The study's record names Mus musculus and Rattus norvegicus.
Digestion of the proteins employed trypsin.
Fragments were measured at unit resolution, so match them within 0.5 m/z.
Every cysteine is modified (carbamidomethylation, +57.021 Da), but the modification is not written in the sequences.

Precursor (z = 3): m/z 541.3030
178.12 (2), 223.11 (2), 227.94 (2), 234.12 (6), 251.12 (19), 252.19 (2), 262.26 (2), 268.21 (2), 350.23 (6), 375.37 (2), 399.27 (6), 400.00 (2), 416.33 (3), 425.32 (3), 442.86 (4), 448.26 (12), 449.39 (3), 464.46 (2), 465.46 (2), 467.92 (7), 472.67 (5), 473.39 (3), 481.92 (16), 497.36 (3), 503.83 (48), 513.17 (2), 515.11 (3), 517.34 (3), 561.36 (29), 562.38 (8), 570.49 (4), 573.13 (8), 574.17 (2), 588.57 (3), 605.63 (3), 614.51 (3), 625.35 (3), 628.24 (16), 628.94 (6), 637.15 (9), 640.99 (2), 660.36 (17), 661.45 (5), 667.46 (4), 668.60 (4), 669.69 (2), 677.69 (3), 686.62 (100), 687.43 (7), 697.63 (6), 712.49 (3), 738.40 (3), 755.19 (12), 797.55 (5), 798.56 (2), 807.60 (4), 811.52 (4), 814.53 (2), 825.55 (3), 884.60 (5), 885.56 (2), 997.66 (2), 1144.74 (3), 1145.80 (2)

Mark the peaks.
y2: 262.26
y3: 448.26
y4: 561.36
y5: 660.36
y6: 797.55
y6²⁺: 399.27
y7: 884.60
y7²⁺: 442.86
y8: 997.66
y9: 1144.74
y9²⁺: 573.13
y10²⁺: 637.15
y11²⁺: 686.62
y12²⁺: 755.19
y12³⁺: 503.83
b2: 251.12
b3: 350.23
b5: 625.35
b6: 738.40
b7: 825.55
b8²⁺: 481.92
a2: 223.11
y10-H2O²⁺ or y10-NH3²⁺: 628.24
y3 13C: 449.39
y4 13C: 562.38
y5 13C: 661.45
y6 13C: 798.56
y7 13C: 885.56
y9 13C: 1145.80

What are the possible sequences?
LHVQFLSHVLWSR (prob. 99%)

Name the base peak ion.
That peak, m/z 686.62, is y11²⁺: the last 11 residues (VQFLSHVLWSR), charge 2+.

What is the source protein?
Ryanodine receptor 2 (Ryr2, E9Q401, Mus musculus), residues 1587 to 1599 (not unique: other genes encoding it, 1).

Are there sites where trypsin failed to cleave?
None were missed.

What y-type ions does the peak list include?
y2, y3, y4, y5, y6, y7, y8, y9, y10, y11 and y12.